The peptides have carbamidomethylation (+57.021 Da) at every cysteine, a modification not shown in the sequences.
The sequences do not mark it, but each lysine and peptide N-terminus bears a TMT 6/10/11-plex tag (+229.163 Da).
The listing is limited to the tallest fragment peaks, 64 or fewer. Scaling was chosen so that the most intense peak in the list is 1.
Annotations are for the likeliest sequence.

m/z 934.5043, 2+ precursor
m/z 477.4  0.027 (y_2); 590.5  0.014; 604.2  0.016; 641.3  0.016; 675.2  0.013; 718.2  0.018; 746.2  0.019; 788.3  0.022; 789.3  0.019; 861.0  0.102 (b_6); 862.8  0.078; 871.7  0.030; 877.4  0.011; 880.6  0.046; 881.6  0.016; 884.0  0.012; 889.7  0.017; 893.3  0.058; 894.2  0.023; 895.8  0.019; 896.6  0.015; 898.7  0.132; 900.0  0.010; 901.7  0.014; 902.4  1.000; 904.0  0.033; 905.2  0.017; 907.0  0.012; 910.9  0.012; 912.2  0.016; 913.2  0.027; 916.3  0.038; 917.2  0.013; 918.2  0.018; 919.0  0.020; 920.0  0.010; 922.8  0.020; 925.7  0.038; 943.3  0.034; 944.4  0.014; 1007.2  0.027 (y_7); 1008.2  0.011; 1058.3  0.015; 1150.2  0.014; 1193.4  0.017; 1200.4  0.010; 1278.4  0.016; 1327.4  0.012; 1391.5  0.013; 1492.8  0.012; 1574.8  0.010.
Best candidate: SWTAADM[+15.9949]AAQITK - probable, 90%
Calculated monoisotopic mass: 1866.9915 Da; Intensity explained: 7%; Cleavages seen: 2 of 12; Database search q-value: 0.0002; Precursor neutral mass: 1866.994 Da

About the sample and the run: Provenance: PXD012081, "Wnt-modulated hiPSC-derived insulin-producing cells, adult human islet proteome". The sample was prepared from Homo sapiens. Recorded for this sample: run type: fraction series; material: hiPSC-derived pancreatic endocrine cells and adult pancreatic islets (mixed in TMT pool); extract: basic pH reversed-phase peptide fraction. Proteolysis: trypsin. Spectra were recorded on Orbitrap Fusion using CID fragmentation. Expect fragment mass errors of up to 0.5 m/z.